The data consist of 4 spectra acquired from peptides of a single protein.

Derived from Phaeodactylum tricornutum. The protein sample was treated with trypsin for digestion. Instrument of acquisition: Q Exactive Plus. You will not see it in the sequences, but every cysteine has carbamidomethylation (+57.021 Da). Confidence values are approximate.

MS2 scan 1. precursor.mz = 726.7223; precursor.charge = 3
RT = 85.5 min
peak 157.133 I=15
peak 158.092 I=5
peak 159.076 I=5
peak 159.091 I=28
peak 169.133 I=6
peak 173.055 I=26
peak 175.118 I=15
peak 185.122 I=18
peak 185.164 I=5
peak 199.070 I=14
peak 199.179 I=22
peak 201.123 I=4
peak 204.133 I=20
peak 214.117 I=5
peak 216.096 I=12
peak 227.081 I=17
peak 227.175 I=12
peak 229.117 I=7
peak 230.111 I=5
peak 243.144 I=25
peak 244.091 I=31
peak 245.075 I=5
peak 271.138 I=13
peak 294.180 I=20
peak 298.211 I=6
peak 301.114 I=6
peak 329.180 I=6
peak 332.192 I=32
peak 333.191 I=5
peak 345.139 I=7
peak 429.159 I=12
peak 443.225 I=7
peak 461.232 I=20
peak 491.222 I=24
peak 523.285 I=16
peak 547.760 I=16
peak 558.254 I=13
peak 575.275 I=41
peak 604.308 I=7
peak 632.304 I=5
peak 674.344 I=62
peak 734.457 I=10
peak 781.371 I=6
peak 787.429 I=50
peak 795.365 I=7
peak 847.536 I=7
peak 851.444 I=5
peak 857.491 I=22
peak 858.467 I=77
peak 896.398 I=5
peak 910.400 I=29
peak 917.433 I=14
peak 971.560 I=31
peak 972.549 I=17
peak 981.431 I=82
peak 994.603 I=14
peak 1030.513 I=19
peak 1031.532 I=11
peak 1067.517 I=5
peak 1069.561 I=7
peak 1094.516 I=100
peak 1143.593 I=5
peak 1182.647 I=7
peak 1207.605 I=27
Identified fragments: 204.13 -> y2; 332.19 -> y4; 461.23 -> y5; 575.28 -> y6; 674.34 -> y7; 787.43 -> y8; 858.47 -> y9; 971.56 -> y10; 632.30 -> b6; 795.37 -> b7; 910.40 -> b8; 981.43 -> b9; 491.22 -> b9 2+; 1094.52 -> b10; 547.76 -> b10 2+; 1207.61 -> b11; 604.31 -> b11 2+; 443.23 -> y5-H2O; 558.25 -> y6-NH3; 917.43 -> b9-CH4SO; 1030.51 -> b10-CH4SO; 1143.59 -> b11-CH4SO; 199.18 -> int LI-CO; 214.12 -> int VN; 216.10 -> int NE-CO; 227.18 -> int LI; 244.09 -> int NE; 298.21 -> int ALI; 301.11 -> int NEG
Putative peptide: KGLM(ox)DAYDALILAIVNEGAGK (confident)

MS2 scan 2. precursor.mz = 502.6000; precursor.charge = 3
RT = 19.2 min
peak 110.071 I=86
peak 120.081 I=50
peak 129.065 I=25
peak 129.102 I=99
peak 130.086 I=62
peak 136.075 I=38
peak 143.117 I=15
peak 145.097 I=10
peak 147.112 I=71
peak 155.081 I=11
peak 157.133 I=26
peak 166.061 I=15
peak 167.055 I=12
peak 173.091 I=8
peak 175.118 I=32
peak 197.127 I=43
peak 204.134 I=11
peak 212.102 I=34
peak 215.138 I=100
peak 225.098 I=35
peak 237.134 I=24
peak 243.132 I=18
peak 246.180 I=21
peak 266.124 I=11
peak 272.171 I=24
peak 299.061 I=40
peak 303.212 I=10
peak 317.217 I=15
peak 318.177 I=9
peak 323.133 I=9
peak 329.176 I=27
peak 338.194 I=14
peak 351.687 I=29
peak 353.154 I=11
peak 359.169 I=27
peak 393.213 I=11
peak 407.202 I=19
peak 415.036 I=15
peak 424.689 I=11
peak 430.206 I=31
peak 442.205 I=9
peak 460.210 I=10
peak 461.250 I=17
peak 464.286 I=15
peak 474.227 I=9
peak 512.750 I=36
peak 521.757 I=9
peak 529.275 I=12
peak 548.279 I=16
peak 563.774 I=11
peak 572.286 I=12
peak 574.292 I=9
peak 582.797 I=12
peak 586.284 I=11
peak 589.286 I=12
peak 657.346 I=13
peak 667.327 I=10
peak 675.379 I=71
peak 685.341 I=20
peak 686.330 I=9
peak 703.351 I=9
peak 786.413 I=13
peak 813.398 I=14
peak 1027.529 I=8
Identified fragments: 147.11 -> y1; 246.18 -> y2; 317.22 -> y3; 464.29 -> y4; 675.38 -> y6; 338.19 -> y6 2+; 1027.53 -> y9; 582.80 -> y10 2+; 243.13 -> b2; 703.35 -> b6; 521.76 -> b9 2+; 129.10 -> y1-H2O; 130.09 -> y1-NH3; 786.41 -> y7-NH3; 574.29 -> y10-NH3 2+; 461.25 -> b4-H2O; 548.28 -> b5-H2O; 685.34 -> b6-H2O; 813.40 -> b7-H2O; 407.20 -> b7-H2O 2+; 512.75 -> b9-H2O 2+; 586.28 -> b10-H2O 2+; 215.14 -> a2; 212.10 -> int PN; 225.10 -> int HS; 237.13 -> int VH; 266.12 -> int HQ; 353.15 -> int SHQ; 359.17 -> int PNF; 430.21 -> int PNFA; 529.28 -> int PNFAV; 110.07 -> immonium H; 120.08 -> immonium F
Putative peptide: EIVHSHQPNFAVK (confident)

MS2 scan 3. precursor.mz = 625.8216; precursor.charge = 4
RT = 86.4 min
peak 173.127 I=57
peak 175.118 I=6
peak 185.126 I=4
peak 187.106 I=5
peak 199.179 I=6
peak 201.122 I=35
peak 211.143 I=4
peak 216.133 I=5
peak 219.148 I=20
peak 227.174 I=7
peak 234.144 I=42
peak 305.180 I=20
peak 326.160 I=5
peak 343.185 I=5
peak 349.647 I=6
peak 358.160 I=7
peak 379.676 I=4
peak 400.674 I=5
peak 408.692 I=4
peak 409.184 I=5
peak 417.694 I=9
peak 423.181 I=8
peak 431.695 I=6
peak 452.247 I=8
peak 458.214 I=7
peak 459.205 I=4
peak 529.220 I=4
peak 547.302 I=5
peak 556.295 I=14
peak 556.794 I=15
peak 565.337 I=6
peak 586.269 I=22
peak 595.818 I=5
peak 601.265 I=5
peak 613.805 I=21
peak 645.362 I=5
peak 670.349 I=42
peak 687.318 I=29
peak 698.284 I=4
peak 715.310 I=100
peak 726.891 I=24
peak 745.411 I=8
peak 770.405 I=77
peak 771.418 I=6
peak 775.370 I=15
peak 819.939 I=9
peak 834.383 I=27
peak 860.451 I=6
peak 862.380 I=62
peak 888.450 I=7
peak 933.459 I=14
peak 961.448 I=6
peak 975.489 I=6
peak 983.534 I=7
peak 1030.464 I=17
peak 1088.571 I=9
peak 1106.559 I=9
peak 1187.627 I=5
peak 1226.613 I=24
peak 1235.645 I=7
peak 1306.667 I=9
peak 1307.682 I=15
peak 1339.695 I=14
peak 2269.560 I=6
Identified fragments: 234.14 -> y2; 305.18 -> y3; 452.25 -> y4; 565.34 -> y5; 983.53 -> y8; 556.30 -> y9 2+; 1226.61 -> y10; 613.81 -> y10 2+; 1339.70 -> y11; 670.35 -> y11 2+; 726.89 -> y12 2+; 770.41 -> y13 2+; 819.94 -> y14 2+; 343.19 -> b2; 458.21 -> b3; 586.27 -> b4; 715.31 -> b5; 358.16 -> b5 2+; 862.38 -> b6; 431.70 -> b6 2+; 961.45 -> b7; 216.13 -> y2-H2O; 326.16 -> b2-NH3; 698.28 -> b5-NH3; 349.65 -> b5-NH3 2+; 423.18 -> b6-NH3 2+; 1030.46 -> b8-H2O; 687.32 -> a5; 834.38 -> a6; 173.13 -> int SI-CO; 187.11 -> int VS; 199.18 -> int II-CO; 201.12 -> int SI; 227.17 -> int II; 556.79 -> y9 2+ 13C
Putative peptide: WRDQEFVSIIDQFRDLFASK (confident)

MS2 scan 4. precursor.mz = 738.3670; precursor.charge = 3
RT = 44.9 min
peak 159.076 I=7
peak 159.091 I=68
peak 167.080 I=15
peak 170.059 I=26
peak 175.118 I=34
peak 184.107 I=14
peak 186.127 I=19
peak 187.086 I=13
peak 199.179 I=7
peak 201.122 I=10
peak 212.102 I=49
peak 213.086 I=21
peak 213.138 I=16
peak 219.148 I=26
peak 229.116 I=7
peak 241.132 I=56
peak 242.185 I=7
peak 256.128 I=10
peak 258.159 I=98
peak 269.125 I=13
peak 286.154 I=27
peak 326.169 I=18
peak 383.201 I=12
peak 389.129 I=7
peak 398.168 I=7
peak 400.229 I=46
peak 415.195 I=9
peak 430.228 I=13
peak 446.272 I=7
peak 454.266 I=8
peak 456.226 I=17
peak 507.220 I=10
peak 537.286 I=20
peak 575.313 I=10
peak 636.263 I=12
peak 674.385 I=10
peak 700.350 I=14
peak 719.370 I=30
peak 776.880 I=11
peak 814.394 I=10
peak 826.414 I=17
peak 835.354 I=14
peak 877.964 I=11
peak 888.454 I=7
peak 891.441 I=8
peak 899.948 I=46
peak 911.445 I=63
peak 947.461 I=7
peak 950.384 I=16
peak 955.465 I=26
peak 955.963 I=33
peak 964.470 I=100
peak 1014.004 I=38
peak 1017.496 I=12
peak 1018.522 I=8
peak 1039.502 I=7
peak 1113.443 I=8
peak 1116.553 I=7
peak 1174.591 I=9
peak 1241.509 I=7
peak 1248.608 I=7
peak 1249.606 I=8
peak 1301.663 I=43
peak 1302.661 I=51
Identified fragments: 175.12 -> y1; 400.23 -> y3; 537.29 -> y4; 700.35 -> y5; 814.39 -> y6; 911.45 -> y7; 456.23 -> y7 2+; 1039.50 -> y8; 719.37 -> y11 2+; 776.88 -> y12 2+; 826.41 -> y13 2+; 899.95 -> y14 2+; 964.47 -> y15 2+; 1014.00 -> y16 2+; 286.15 -> b2; 415.20 -> b3; 1174.59 -> b9; 955.96 -> b15 2+; 383.20 -> y3-NH3; 891.44 -> y14-NH3 2+; 955.47 -> y15-H2O 2+; 258.16 -> a2; 184.11 -> int PN-CO; 201.12 -> int VE-CO; 212.10 -> int PN; 229.12 -> int VE; 159.09 -> immonium W
Putative peptide: WVEFVDRELQPNYHPQR (confident)
Likely interfering peptide: SSVTGDDFYGAYDAQECAEK [z=3] - 507.22 -> y4; 636.26 -> y5; 835.35 -> y7; 950.38 -> y8; 1113.44 -> y9; 1241.51 -> y11

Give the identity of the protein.
Uncharacterized protein (PTTT1_LOCUS6283, A0A8J9X0Y9).

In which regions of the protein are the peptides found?
WRDQEFVSIIDQFRDLFASK (72-91), KGLMDAYDALILAIVNEGAGK (177-197), EIVHSHQPNFAVK (209-221), WVEFVDRELQPNYHPQR (248-264).

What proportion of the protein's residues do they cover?
Sequence coverage is 26% (71 of 276 residues).